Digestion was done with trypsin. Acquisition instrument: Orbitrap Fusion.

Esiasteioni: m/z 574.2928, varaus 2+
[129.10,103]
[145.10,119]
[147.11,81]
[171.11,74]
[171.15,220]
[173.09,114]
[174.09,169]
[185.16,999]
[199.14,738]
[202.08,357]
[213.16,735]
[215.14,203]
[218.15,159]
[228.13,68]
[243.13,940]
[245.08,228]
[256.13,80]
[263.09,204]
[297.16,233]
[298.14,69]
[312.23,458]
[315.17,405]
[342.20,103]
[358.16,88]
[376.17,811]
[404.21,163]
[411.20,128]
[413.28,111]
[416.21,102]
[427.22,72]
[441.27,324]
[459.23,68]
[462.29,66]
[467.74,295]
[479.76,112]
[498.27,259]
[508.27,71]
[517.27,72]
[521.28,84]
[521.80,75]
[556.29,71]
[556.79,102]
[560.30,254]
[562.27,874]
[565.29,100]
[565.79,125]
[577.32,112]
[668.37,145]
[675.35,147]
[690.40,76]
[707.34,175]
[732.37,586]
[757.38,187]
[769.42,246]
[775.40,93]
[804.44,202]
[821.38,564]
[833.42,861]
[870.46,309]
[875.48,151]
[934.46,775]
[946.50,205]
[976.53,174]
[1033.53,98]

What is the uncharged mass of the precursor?
From (m/z − 1.00728) × 2 we get 1146.571 Da.

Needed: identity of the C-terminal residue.
K (lysine).

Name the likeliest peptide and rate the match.
NSLTGLPM(+15.99)GGGK (confidence 99%)

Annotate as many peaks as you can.
562.27  y_6
833.42  y_9
732.37  y_8
315.17  b_3
202.08  b_2
498.27  y_6-64
769.42  y_9-64
297.16  b_3-18
946.50  y_10
174.09  a_2
675.35  y_7
668.37  y_8-64
565.79  precursor-18(2+) iso1
129.10  y_1-18
416.21  b_4
565.29  precursor-18(2+)
1033.53  y_11
147.11  y_1
517.27  y_11(2+)
508.27  y_11-18(2+)
298.14  b_3-17